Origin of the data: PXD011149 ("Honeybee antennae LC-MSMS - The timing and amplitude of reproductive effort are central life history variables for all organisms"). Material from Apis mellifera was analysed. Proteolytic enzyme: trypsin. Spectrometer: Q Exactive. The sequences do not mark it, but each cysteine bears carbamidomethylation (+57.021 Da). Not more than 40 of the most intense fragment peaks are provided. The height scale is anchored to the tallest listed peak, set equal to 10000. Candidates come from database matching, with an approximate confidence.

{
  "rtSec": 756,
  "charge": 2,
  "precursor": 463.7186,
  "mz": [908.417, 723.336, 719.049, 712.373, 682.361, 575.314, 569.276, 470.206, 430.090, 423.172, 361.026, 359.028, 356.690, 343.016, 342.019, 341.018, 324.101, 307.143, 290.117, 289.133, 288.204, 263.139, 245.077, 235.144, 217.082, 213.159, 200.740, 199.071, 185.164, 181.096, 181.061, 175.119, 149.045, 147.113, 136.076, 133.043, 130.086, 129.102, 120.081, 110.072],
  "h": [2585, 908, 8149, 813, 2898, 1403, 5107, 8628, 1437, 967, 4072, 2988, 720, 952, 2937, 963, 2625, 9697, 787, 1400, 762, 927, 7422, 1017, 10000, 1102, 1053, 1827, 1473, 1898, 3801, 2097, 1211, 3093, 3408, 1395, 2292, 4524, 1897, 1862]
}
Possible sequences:
- DEIVYCK, high, 99%
Modifications: only the fixed ones
Calculated mass: 925.4215 Da
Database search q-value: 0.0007
From protein: Catalase (Cat, A0A7M7L745)
Taxon: Apis mellifera
Measured neutral mass: 925.423 Da
Order taken from the database: D1-E2
Peaks accounted for: 147.113 is y1+; 307.143 is y2+; 470.206 is y3+; 569.276 is y4+; 682.361 is y5+; 245.077 is b2+; 129.102 is y1-H2O+; 130.086 is y1-NH3+; 289.133 is y2-H2O+; 290.117 is y2-NH3+; 217.082 is a2+; 185.164 is int IV-CO; 213.159 is int IV; 235.144 is int VY-CO; 263.139 is int VY; 324.101 is int YC; 423.172 is int VYC; 133.043 is imm C(cam); 136.076 is imm Y